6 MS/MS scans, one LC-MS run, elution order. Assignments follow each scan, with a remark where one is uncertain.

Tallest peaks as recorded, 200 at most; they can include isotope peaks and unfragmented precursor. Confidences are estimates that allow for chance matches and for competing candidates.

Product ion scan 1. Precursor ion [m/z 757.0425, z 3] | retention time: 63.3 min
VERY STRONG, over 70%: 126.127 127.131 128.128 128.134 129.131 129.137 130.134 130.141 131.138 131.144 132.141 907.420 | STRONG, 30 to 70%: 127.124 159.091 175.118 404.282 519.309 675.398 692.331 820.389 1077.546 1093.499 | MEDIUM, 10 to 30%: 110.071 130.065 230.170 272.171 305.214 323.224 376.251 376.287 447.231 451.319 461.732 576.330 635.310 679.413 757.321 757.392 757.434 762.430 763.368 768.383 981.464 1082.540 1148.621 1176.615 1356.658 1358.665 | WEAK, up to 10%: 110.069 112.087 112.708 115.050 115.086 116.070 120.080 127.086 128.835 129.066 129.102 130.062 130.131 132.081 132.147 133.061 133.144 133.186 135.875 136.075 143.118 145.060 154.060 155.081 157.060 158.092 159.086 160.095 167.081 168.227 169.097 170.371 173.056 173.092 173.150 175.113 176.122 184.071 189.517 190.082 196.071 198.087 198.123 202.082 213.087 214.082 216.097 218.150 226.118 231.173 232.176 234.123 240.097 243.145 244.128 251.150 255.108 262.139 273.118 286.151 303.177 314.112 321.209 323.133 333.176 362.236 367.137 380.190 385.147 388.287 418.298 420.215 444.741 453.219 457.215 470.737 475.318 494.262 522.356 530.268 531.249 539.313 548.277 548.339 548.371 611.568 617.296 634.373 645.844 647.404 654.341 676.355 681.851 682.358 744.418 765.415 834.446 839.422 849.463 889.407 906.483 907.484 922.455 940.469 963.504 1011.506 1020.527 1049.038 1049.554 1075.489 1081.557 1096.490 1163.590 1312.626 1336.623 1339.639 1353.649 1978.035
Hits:
1) [+304.2071]-VN[+0.9840]GVSSGGGGVWSGAGSTGSQR, 99%
Order taken from the database: G19-S20
Peak labels:
112.087  Imm-R-NH3
115.050  internal-GG
126.127  reporter
127.124  reporter
127.131  reporter
128.128  reporter
128.134  reporter
129.066  internal-GA
129.131  reporter
129.137  reporter
130.131  reporter
130.134  reporter
130.141  reporter
131.138  reporter
131.144  reporter
132.141  reporter
132.147  reporter
133.144  reporter
145.060  internal-SG
158.092  y1-NH3
159.091  Imm-W
160.095  Imm-W iso1
173.056  internal-N[+0.9840]G
175.118  y1
176.122  y1 iso1
184.071  internal-SGG-H2O
198.087  internal-SQ-H2O
202.082  internal-SGG
216.097  internal-SQ
226.118  internal-GVS-H2O
244.128  internal-GVS
255.108  internal-GSQ-H2O
273.118  internal-GSQ
286.151  y2-NH3
303.177  y2
305.214  whole tag
376.287  a1
404.282  b1
447.231  y4
519.309  b2
530.268  y5-H2O
531.249  y5-NH3
548.277  y5
548.339  a3
576.330  b3
617.296  y6-H2O
635.310  y6
647.404  a4
675.398  b4
692.331  y7
744.418  b5-H2O
762.430  b5
763.368  y8
820.389  y9
849.463  b6
889.407  y10-H2O
906.483  b7
907.420  y10
907.484  b7 iso1
963.504  b8
1020.527  b9
1049.554  a10
1075.489  y11-H2O
1077.546  b10
1093.499  y11
1148.621  a11
1176.615  b11

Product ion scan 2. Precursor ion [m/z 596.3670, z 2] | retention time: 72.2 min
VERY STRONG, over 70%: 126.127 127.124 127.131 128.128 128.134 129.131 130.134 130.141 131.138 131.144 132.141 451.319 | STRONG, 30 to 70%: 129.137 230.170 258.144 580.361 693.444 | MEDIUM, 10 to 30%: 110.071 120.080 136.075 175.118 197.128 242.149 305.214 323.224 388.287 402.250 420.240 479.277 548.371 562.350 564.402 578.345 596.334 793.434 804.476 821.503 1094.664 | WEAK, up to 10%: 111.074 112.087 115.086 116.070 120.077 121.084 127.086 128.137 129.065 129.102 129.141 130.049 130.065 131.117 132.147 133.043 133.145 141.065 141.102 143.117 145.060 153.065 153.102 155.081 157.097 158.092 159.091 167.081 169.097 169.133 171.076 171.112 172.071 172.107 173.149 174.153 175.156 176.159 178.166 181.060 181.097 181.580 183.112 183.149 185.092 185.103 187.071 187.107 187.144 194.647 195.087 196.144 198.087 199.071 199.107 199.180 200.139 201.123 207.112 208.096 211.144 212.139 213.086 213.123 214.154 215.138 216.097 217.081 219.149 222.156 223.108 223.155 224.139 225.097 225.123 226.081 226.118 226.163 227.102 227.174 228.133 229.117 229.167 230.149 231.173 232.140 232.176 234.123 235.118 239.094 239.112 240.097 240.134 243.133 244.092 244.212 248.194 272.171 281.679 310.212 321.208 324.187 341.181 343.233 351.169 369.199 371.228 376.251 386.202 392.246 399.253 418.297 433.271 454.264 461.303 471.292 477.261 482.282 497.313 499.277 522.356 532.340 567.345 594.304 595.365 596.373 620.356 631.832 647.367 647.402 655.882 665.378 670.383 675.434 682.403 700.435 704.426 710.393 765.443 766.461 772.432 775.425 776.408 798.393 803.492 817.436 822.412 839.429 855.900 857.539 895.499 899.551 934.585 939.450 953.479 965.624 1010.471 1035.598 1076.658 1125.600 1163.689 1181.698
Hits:
1) SGIIQLEK[+304.2071], 99%
Order taken from the database: S1-G2
Peak labels:
126.127  reporter
127.124  reporter
127.131  reporter
128.128  reporter
128.134  reporter
128.137  reporter
129.131  reporter
129.137  reporter
129.141  reporter
130.134  reporter
130.141  reporter
131.138  reporter
131.144  reporter
132.141  reporter
132.147  reporter
133.145  reporter
143.117  internal-GI-CO
145.060  b2
171.112  internal-GI
199.180  internal-II-CO
214.154  internal-IQ-CO
215.138  internal-LE-CO
225.123  internal-LE-H2O
227.174  internal-II
230.149  a3
240.134  b3-H2O
242.149  internal-IQ
243.133  internal-LE
258.144  b3
305.214  whole tag
343.233  a4
371.228  b4
402.250  y4-H2O++
451.319  y1
562.350  y2-H2O
580.361  y2
675.434  y3-H2O
693.444  y3
803.492  y4-H2O
804.476  y4-NH3
821.503  y4
934.585  y5

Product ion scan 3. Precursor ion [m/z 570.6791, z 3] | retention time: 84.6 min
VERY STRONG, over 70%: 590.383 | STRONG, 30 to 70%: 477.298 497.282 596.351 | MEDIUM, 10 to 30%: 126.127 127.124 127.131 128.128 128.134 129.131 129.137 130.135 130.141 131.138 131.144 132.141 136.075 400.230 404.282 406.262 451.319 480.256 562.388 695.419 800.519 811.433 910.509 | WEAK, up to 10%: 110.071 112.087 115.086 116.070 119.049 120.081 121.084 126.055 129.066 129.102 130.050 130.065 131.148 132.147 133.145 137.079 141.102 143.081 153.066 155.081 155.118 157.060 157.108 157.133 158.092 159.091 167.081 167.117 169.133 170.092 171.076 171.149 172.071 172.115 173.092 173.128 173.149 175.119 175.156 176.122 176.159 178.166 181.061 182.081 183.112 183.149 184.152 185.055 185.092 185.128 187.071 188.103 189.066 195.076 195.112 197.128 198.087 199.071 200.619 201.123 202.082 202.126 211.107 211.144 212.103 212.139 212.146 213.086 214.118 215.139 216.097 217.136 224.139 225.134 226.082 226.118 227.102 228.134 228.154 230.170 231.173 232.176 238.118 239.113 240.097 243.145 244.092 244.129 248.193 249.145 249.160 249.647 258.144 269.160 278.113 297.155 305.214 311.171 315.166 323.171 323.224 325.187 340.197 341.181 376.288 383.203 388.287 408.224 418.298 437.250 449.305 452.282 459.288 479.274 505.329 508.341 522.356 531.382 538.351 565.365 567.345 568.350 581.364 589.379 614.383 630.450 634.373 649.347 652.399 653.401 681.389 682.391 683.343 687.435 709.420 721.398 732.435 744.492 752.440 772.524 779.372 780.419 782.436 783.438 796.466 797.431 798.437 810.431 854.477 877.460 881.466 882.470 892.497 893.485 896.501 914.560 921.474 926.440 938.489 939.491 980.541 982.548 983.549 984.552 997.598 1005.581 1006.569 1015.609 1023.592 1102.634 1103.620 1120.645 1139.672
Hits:
1) [+304.2071]-TALPLNTVVPPQR, 99%
Order taken from the database: P11-Q12
Peak labels:
112.087  Imm-R-NH3
126.127  reporter
127.124  reporter
127.131  reporter
128.128  reporter
128.134  reporter
129.131  reporter
129.137  reporter
130.135  reporter
130.141  reporter
131.138  reporter
131.144  reporter
131.148  reporter
132.141  reporter
132.147  reporter
133.145  reporter
157.108  y1-H2O
157.133  internal-AL-CO
158.092  y1-NH3
167.117  internal-PP-CO
169.133  internal-VP-CO
173.128  internal-TV-CO
175.119  y1
176.122  y1 iso1
183.112  internal-TV-H2O
183.149  internal-LP-CO
184.152  internal-LP-CO iso1
185.128  internal-AL
188.103  internal-NT-CO
195.112  internal-PP
197.128  internal-VP
198.087  internal-NT-H2O
200.619  y3++
201.123  internal-TV
202.126  internal-TV iso1
211.144  internal-LP
212.146  internal-LP iso1
216.097  internal-NT
226.118  internal-PQ
228.134  internal-LN
249.145  y4++
249.647  y4++ iso1
297.155  internal-NTV-H2O
305.214  whole tag
315.166  internal-NTV
323.171  internal-PPQ
325.187  internal-PLN
383.203  y3-NH3
400.230  y3
406.262  b1
449.305  a2
459.288  b2-H2O
477.298  b2
479.274  y4-H2O
480.256  y4-NH3
497.282  y4
562.388  a3
590.383  b3
596.351  y5
687.435  b4
695.419  y6
772.524  a5
796.466  y7
800.519  b5
892.497  y8-H2O
893.485  y8-NH3
910.509  y8
914.560  b6
997.598  b7-H2O
1005.581  y9-H2O
1006.569  y9-NH3
1015.609  b7
1023.592  y9
1102.634  y10-H2O
1103.620  y10-NH3
1120.645  y10

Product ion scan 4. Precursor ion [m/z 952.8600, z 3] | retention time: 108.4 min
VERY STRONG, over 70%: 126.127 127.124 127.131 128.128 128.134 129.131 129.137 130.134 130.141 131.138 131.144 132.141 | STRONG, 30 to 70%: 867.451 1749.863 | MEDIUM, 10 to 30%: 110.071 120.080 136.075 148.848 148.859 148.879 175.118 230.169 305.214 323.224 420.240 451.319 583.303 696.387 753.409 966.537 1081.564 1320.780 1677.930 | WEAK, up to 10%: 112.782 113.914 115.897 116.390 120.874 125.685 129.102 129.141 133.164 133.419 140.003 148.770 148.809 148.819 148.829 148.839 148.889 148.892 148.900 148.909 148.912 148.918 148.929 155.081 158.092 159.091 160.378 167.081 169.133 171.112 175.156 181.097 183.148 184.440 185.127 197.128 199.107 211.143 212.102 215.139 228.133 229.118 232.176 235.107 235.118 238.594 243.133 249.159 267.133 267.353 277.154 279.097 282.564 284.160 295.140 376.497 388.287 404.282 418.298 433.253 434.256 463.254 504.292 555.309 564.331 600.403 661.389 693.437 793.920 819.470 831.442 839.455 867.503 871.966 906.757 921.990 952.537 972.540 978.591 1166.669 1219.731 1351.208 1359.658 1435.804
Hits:
1) [+304.2071]-DYLGNPTIEIDTQLEELK[+304.2071]R isolated at M+1, 99%
Order taken from the database: P6-I8, E9-I10, Q13-L14, E15-K18
Peak labels:
126.127  reporter
127.124  reporter
127.131  reporter
128.128  reporter
128.134  reporter
129.131  reporter
129.137  reporter
129.141  reporter
130.134  reporter
130.141  reporter
131.138  reporter
131.144  reporter
132.141  reporter
136.075  Imm-Y
158.092  y1-NH3
175.118  y1
305.214  whole tag
420.240  b1
555.309  a2
583.303  b2
696.387  b3
753.409  b4
839.455  a5
867.451  b5
978.591  y5
1219.731  y7
1320.780  y8
1435.804  y9
1677.930  y11

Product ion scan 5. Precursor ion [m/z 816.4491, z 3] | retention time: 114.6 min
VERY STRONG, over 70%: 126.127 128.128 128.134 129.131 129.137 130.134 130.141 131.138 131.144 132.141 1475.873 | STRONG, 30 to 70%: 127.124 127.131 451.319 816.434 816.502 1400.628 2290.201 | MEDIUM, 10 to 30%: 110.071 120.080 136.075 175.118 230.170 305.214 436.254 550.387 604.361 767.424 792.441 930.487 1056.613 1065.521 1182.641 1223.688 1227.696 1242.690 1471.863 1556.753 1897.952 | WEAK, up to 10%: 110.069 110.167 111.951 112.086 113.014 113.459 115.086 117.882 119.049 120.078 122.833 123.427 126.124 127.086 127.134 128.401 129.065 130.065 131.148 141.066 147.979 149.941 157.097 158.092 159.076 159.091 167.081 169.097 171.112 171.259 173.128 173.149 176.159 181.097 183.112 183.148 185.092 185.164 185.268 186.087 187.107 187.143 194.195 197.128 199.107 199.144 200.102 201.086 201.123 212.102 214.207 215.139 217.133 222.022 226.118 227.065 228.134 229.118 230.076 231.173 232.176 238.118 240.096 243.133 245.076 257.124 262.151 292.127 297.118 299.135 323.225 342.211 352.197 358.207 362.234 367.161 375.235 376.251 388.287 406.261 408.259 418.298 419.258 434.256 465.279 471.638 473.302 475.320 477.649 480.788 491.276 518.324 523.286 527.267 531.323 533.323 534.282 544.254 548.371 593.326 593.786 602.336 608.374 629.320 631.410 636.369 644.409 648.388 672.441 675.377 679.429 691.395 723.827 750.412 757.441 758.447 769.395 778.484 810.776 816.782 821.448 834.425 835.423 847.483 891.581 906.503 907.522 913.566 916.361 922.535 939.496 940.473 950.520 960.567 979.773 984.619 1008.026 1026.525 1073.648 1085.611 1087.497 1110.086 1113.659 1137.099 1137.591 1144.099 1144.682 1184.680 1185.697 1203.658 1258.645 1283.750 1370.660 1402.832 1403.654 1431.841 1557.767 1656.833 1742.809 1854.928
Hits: no reliable match

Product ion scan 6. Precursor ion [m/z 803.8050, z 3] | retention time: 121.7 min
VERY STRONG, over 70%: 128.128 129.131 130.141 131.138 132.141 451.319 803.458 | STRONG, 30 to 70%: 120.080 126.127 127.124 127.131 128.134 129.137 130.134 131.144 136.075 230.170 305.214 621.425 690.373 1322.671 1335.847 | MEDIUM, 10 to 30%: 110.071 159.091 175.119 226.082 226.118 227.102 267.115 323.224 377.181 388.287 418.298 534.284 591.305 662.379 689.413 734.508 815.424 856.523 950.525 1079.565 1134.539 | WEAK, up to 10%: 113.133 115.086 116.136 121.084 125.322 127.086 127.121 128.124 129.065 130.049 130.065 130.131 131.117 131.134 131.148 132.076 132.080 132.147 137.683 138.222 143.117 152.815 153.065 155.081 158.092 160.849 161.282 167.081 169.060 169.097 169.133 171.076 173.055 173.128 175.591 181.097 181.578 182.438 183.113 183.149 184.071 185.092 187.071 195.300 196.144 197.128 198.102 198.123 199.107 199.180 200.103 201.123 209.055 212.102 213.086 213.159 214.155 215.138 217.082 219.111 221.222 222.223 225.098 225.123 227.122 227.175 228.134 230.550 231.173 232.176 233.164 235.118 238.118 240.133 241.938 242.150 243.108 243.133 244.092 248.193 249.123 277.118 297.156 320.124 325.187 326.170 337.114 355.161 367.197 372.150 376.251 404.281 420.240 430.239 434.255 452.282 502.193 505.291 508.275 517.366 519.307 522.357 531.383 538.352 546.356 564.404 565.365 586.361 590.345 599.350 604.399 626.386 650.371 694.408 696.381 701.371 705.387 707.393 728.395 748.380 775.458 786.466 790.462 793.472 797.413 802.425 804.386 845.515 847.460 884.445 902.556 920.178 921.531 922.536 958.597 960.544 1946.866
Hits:
1) [+304.2071]-N[+0.9840]NGVLFENQLLQIGLK[+304.2071], 75%
2) [+304.2071]-NN[+0.9840]GVLFENQLLQIGLK[+304.2071], 25%
These differ only in where the modification sits.
Peak labels, assuming the first:
120.080  Imm-F
121.084  Imm-F iso1
126.127  reporter
127.121  reporter
127.124  reporter
127.131  reporter
128.124  reporter
128.128  reporter
128.134  reporter
129.131  reporter
129.137  reporter
130.131  reporter
130.134  reporter
130.141  reporter
131.134  reporter
131.138  reporter
131.144  reporter
131.148  reporter
132.141  reporter
132.147  reporter
305.214  whole tag
372.150  internal-ENQ
420.240  b1
451.319  y1
534.284  b2
564.404  y2
591.305  b3
604.399  y3-NH3
621.425  y3
662.379  a4
690.373  b4
734.508  y4
922.536  a6
950.525  b6
1079.565  b7

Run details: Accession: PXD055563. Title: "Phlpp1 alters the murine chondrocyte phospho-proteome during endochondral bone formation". The sample was sourced from Mus musculus. Experimental condition: material: chondrocytes; extract: total protein (unenriched); fraction: 12. Proteolysis: trypsin. The mass spectrometer used for acquisition was Orbitrap Fusion Lumos.